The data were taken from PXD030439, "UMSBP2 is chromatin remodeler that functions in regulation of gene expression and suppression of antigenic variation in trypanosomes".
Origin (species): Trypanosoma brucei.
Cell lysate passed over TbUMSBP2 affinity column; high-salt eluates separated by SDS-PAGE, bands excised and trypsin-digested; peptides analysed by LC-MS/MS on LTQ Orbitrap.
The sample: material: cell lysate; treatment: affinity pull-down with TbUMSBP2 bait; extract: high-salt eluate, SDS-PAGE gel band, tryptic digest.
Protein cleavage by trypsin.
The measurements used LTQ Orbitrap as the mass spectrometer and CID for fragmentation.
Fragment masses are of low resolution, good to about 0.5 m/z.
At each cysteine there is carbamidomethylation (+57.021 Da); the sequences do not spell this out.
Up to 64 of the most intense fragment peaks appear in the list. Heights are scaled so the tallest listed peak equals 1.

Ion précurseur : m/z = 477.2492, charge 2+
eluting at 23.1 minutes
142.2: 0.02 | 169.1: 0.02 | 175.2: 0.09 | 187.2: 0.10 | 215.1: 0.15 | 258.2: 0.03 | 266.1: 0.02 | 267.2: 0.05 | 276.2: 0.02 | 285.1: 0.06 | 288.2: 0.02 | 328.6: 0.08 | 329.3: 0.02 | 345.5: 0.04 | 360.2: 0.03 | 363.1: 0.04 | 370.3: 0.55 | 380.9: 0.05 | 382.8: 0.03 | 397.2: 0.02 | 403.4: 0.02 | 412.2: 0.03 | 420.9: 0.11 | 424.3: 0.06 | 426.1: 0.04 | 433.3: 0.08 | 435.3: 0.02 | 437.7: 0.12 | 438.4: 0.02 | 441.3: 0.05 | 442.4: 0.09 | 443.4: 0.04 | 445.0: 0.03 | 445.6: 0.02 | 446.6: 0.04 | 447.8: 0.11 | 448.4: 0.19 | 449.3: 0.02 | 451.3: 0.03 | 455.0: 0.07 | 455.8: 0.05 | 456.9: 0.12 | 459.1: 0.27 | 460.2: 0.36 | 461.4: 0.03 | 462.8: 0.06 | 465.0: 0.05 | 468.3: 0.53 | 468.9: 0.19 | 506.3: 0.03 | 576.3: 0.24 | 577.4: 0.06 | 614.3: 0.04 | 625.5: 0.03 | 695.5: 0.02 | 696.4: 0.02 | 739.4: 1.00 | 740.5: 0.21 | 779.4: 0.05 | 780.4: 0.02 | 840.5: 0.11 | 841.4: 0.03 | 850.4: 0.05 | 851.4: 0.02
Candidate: LTYQCLR
Probability: 99%
Mods: only the fixed ones
Matched intensity: 57%
Bonds covered: 6 of 6
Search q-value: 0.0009
From protein: Paraflagellar rod component (Tb08.30K1.530, Q57TU7)
Protein positions: 368-374
Taxon: Trypanosoma brucei
Stretches of unproven order: none
Fragment ions: y1 175.2, a2 187.2, b2 215.1, y2 288.2, b3-H2O 360.2, y5++ 370.3, y6++ 420.9, y3 448.4, y3 isotope 449.3, precursor-H2O++ 468.3, b4 506.3, y4 576.3, y4 isotope 577.4, y5 739.4, y5 isotope 740.5, b6 779.4, b6 isotope 780.4, y6 840.5, y6 isotope 841.4